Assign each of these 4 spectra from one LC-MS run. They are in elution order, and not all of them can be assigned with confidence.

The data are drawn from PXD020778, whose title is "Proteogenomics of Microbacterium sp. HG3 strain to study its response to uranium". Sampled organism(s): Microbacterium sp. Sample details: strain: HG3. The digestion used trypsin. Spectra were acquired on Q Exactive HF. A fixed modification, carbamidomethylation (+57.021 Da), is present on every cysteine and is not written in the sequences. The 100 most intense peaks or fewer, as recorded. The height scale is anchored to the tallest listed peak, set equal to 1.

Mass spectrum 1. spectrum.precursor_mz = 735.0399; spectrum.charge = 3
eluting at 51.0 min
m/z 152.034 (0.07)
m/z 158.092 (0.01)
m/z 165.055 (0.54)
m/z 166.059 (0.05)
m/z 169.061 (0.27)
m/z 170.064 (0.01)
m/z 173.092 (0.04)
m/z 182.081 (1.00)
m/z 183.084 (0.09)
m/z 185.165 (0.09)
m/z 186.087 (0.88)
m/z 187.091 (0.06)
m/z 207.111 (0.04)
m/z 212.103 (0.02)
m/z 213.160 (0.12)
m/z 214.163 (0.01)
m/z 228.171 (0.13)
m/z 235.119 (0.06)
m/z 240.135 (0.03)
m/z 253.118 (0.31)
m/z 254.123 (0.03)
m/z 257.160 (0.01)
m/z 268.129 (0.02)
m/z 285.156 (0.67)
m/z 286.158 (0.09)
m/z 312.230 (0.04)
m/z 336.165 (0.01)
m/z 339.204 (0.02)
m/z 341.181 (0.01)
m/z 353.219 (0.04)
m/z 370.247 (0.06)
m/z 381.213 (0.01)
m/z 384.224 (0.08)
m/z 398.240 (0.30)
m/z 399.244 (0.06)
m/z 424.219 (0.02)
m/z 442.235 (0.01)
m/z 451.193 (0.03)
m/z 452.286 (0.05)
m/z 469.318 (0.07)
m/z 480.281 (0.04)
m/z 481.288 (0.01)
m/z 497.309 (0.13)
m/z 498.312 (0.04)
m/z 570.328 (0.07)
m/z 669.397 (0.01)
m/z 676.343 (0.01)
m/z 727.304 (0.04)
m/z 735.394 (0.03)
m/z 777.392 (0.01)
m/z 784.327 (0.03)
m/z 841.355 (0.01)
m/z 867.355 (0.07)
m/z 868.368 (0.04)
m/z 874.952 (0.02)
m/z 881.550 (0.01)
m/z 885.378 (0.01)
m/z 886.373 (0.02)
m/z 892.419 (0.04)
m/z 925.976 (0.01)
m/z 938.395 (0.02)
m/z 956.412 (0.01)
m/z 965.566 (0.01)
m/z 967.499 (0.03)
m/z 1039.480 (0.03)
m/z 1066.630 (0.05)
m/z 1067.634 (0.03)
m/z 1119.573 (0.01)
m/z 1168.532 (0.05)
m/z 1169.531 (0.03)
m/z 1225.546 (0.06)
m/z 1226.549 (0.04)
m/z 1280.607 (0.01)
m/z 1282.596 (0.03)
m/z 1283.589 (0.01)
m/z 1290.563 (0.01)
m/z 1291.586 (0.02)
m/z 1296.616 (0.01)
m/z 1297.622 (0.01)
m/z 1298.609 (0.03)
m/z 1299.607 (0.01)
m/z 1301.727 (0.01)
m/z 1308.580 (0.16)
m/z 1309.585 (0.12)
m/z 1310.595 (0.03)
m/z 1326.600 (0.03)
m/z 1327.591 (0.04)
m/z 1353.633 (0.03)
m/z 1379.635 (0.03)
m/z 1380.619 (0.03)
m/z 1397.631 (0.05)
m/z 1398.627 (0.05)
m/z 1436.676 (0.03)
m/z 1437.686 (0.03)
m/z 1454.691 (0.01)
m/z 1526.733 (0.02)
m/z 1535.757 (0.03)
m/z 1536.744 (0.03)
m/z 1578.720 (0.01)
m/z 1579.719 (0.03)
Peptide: not identified

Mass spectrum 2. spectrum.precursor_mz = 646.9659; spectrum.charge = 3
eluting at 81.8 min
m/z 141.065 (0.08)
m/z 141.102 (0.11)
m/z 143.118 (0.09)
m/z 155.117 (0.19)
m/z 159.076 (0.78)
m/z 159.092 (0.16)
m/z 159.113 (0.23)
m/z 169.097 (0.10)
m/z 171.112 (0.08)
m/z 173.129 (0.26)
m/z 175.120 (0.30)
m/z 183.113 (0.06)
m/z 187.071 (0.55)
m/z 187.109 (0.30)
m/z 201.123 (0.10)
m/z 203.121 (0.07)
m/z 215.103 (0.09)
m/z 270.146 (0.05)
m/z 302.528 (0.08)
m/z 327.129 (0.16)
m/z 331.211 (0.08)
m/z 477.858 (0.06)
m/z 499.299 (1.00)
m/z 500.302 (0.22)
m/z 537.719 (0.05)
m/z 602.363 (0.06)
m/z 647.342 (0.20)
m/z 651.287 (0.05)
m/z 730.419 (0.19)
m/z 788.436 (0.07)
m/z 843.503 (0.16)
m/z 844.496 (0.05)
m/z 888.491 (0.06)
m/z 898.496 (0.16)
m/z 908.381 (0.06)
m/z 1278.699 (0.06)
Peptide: no reliable match

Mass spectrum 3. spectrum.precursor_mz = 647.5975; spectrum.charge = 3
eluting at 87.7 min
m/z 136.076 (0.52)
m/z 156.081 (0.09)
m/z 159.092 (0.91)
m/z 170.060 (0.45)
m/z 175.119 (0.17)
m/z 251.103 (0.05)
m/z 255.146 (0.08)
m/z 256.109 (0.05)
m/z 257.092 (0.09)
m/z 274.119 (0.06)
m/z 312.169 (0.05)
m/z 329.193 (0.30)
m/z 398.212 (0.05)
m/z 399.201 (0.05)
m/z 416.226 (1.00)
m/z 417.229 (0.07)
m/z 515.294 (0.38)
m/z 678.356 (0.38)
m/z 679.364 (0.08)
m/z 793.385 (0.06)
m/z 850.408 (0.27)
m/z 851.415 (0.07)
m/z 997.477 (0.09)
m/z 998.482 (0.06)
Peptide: no peptide assigned

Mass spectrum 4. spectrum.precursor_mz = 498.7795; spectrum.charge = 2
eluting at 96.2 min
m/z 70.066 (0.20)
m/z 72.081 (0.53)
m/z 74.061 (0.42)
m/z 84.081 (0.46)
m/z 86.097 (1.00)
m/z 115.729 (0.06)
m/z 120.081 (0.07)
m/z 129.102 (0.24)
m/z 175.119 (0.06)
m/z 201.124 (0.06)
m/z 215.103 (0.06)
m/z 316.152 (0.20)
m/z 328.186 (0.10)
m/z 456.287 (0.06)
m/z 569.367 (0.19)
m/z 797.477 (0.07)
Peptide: unidentified